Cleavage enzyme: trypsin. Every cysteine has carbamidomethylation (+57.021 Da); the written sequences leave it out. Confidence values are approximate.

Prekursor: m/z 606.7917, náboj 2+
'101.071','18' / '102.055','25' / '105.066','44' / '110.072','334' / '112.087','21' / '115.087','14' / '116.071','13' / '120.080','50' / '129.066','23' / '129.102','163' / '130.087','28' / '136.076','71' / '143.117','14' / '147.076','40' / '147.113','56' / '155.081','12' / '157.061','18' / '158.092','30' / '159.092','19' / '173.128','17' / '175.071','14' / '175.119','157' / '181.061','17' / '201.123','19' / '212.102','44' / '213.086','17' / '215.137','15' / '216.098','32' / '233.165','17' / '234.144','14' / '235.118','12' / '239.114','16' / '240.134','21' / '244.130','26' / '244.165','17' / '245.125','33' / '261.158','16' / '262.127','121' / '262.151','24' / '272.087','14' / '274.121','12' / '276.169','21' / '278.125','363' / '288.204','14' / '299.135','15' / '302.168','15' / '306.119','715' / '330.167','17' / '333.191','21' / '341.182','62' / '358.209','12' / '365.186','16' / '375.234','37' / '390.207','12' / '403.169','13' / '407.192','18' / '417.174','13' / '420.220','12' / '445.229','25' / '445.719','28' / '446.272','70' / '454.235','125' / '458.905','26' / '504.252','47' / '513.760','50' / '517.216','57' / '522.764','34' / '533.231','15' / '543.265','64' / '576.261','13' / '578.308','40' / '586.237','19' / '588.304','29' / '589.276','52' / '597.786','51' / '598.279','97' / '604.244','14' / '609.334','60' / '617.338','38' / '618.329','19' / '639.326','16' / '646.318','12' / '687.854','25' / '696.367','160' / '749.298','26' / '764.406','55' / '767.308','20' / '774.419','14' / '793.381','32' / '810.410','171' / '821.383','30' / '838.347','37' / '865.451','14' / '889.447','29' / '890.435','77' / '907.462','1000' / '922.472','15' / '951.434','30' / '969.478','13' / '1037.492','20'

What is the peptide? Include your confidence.
[-17.0265]-QGHPNSYALSR (confidence 0.99)

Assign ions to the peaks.
101.07 → imm. Q
110.07 → imm. H
112.09 → imm. R-NH3
136.08 → imm. Y
158.09 → y1-NH3
173.13 → internal LS-CO
175.12 → y1
201.12 → internal LS
212.10 → internal PN
235.12 → internal HP
245.13 → y2-NH3
262.15 → y2
278.13 → a3
299.14 → internal PNS
306.12 → b3
358.21 → y3-NH3
375.23 → y3
403.17 → b4
445.23 → y8-H2O 2+
445.72 → y8-NH3 2+
446.27 → y4
454.24 → y8 2+
513.76 → y9-H2O 2+
517.22 → b5
522.76 → y9 2+
533.23 → internal PNSYA
586.24 → b6-H2O
597.79 → precursor-H2O 2+
598.28 → precursor-NH3 2+
604.24 → b6
609.33 → y5
646.32 → internal PNSYAL
696.37 → y6
749.30 → b7-H2O
767.31 → b7
793.38 → y7-NH3
810.41 → y7
838.35 → b8
889.45 → y8-H2O
890.44 → y8-NH3
907.46 → y8
951.43 → b9

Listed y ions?
y1, y2, y3, y4, y5, y6, y7, y8 and y9.

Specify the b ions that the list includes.
b3, b4, b5, b6, b7, b8 and b9.

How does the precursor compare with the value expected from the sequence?
A theoretical m/z of 606.7914 puts the error at +0.4 ppm.